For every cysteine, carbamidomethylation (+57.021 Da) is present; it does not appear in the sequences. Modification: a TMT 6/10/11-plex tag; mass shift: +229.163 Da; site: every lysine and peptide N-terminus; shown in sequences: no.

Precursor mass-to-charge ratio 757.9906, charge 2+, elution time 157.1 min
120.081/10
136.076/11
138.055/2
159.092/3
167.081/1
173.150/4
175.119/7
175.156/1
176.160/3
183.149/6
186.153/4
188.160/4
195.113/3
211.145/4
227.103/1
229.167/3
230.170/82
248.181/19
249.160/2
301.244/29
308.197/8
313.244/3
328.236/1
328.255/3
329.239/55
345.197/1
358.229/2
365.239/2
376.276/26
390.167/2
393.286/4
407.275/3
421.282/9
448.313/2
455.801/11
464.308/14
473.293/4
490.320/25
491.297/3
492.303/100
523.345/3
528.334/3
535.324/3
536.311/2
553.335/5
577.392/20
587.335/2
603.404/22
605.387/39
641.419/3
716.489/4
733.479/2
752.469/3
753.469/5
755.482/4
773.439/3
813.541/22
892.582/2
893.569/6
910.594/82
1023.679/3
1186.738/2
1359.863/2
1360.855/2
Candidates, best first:
1. VYIPPIINK (confident)
PTMs: only the fixed ones
Calculated mass: 1513.9638 Da
Precursor mass error: +1.9 ppm
Share of listed intensity explained: 82%
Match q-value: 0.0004
Protein: Hemicentin-1 (HMCN1, Q96RW7)
Organism: Homo sapiens
Precursor neutral mass: 1513.967 Da
Order not shown by the fragments: none
Labelled peaks: 136.076 [imm. Y], 183.149 [int. IP-CO], 195.113 [int. PP], 211.145 [int. IP], 230.170 [intact tag], 301.244 [a1], 308.197 [int. IPP], 329.239 [b1], 376.276 [y1], 407.275 [y5++], 421.282 [int. IPPI], 455.801 [y6++], 464.308 [a2], 473.293 [y2-NH3], 490.320 [y2], 492.303 [b2], 535.324 [int. PPIIN], 577.392 [a3], 603.404 [y3], 605.387 [b3], 716.489 [y4], 813.541 [y5], 893.569 [y6-NH3], 910.594 [y6], 1023.679 [y7], 1186.738 [y8]

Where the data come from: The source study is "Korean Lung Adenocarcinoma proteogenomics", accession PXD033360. Biological source: Homo sapiens. Sample details: material: lung tissue; clinical group: never-smoker lung adenocarcinoma without EGFR or ALK alteration; extract: tryptic peptides, high-pH reversed-phase fraction, global proteome; fraction: 6. The proteins had been digested by trypsin. Which instrument and fragmentation? Q Exactive and HCD.